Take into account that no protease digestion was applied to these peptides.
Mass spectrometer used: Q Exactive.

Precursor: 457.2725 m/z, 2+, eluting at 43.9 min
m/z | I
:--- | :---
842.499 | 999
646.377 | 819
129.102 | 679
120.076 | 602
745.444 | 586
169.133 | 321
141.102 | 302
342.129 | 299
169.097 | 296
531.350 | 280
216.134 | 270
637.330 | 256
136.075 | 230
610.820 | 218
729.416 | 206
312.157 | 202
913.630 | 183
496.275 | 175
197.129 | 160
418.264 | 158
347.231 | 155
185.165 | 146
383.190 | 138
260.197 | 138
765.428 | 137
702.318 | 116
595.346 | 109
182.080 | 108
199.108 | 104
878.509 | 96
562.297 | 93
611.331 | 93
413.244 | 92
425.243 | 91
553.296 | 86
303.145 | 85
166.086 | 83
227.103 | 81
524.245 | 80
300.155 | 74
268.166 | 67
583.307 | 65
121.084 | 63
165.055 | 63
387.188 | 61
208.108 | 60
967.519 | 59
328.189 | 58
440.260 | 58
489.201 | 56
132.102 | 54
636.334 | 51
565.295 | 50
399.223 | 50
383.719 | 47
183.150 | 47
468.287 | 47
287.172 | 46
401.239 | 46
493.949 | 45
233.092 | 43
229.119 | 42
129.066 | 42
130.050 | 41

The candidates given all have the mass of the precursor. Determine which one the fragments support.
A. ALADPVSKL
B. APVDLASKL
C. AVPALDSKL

Option B: APVDLASKL.

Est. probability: 99%
Explained peaks:
* 132.102 = y1+
* 141.102 = a2+
* 169.097 = b2+
* 169.133 = int PV-CO
* 197.129 = int PV
* 216.134 = int SK
* 229.119 = int DL
* 260.197 = y2+
* 268.166 = b3+
* 287.172 = int ASK
* 300.155 = int DLA
* 312.157 = int PVD
* 328.189 = int VDL
* 347.231 = y3+
* 383.190 = b4+
* 387.188 = int DLAS
* 399.223 = int VDLA
* 401.239 = y4-NH3+
* 413.244 = y8-NH3++
* 418.264 = y4+
* 425.243 = int PVDL
* 496.275 = b5+
* 531.350 = y5+
* 583.307 = int PVDLAS
* 636.334 = b7-H2O+
* 646.377 = y6+
* 745.444 = y7+
* 842.499 = y8+
Likely co-fragmented peptide: FPEDIKIRDAY (3+, m/z 456.24): y1+ 182.080, b4+ 489.201, y4+ 524.245, y5+ 637.330, y6+ 765.428, y7+ 878.509